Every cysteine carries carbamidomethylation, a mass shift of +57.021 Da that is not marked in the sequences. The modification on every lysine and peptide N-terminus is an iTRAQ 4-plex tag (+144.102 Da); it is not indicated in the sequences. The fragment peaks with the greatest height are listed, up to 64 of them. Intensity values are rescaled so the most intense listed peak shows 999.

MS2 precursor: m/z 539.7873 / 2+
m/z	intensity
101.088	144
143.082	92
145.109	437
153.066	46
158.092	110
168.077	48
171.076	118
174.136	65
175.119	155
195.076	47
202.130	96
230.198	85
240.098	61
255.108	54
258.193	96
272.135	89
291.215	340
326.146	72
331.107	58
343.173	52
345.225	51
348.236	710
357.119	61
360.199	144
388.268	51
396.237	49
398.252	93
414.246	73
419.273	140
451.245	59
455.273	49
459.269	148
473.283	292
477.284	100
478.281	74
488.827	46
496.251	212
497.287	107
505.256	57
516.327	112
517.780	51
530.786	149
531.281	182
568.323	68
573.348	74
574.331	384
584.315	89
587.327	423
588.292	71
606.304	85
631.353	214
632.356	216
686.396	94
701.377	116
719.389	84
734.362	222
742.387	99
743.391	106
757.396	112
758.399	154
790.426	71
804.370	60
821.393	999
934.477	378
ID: ISCTIANR (prob. 0.90)
Modified residues: only the fixed ones | Calculated monoisotopic mass: 1077.5723 Da | Mass error: -11.3 ppm | Explained intensity: 43% | Bonds covered: 7 of 7 | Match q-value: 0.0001 | Protein: Fibronectin (FN1, P02751) | Organism: Homo sapiens | Precursor neutral mass: 1077.560 Da | Residues the ladder does not order: none
Annotated peaks:
- y7, 821.393
- cleaved tag, 145.109
- y5, 574.331
- y4, 473.283
- y6, 734.362
- parent-NH3²⁺, 531.281
- y1, 175.119
- parent-H2O²⁺, 530.786
- y3, 360.199
- b5-H2O, 701.377
- y1-NH3, 158.092
- b1, 258.193
- y2-NH3, 272.135
- b4, 606.304
- a1, 230.198
- b5, 719.389
- b6, 790.426
- b4-H2O, 588.292
- y7-NH3, 804.370
- b3, 505.256
- y3-NH3, 343.173
- b2, 345.225
- y4-H2O, 455.273

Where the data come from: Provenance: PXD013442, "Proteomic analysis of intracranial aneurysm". Sample origin: Homo sapiens. Sample details: material: brain vessel tissue; groups in itraq mix: control and three intracranial aneurysm subgroups (pooled). Digest: trypsin. The fragmentation method was HCD, and the measurements were made on LTQ Orbitrap.